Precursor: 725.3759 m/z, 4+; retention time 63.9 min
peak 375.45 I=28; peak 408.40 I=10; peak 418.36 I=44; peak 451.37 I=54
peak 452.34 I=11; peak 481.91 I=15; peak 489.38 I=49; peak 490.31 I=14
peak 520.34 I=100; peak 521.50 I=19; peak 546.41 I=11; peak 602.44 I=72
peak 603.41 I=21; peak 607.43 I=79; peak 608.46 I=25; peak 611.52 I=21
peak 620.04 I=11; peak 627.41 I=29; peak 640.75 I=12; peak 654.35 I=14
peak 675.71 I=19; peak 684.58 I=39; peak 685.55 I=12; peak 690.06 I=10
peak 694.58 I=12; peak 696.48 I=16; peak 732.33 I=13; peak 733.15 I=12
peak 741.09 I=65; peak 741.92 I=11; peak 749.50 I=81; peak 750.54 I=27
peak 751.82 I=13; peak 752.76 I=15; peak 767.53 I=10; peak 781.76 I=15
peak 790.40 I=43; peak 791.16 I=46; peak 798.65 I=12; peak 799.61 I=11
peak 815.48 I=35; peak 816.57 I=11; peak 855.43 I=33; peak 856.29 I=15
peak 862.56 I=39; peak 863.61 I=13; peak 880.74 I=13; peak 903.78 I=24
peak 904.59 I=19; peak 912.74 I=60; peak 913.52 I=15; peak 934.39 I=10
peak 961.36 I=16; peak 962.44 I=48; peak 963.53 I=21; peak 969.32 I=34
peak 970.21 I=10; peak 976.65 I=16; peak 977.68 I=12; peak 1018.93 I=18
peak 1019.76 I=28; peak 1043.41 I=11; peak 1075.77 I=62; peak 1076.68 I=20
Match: unknown
Precursor neutral mass: 2897.474 Da

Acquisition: Sample from Rattus rattus. Sample conditions: material: INS-1E insulinoma cells; strain: INS-1E. The digesting enzyme was trypsin. The mass spectrometer used was LTQ Orbitrap Velos, with CID as the fragmentation method. The fragment scans are low resolution (about ±0.5 m/z).